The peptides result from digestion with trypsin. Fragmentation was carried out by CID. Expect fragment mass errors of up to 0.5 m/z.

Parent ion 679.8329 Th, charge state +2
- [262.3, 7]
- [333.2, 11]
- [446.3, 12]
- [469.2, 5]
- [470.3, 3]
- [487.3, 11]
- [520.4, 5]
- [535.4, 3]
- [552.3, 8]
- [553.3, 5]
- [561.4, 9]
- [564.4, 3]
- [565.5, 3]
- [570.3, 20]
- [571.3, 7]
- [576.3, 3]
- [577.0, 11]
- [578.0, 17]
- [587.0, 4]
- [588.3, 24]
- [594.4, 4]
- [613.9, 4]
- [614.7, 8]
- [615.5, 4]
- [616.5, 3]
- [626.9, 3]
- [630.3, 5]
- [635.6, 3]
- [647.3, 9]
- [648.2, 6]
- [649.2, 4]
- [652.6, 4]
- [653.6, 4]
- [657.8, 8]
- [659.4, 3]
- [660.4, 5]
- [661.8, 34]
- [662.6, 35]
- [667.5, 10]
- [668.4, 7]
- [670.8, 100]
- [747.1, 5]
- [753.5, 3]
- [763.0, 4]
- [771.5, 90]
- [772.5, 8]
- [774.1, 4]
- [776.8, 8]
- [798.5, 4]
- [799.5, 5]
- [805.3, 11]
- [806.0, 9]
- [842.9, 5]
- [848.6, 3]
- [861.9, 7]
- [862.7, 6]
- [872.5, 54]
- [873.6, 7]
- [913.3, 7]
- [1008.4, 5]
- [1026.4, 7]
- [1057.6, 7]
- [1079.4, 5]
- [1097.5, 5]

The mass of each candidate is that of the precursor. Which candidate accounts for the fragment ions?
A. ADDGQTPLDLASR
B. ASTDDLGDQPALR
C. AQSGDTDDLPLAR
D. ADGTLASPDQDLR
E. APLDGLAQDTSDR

Candidate A.

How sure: 99%
Marked peaks: 262.3 y2, 333.2 y3, 446.3 y4, 469.2 b5-H2O, 487.3 b5, 561.4 y5, 570.3 b6-H2O, 578.0 y11-H2O++, 588.3 b6, 667.5 b7-H2O, 670.8 prec-H2O++, 753.5 y7-H2O, 771.5 y7, 772.5 y7 isotope, 798.5 b8, 872.5 y8, 873.6 y8 isotope, 1057.6 y10, 1097.5 b11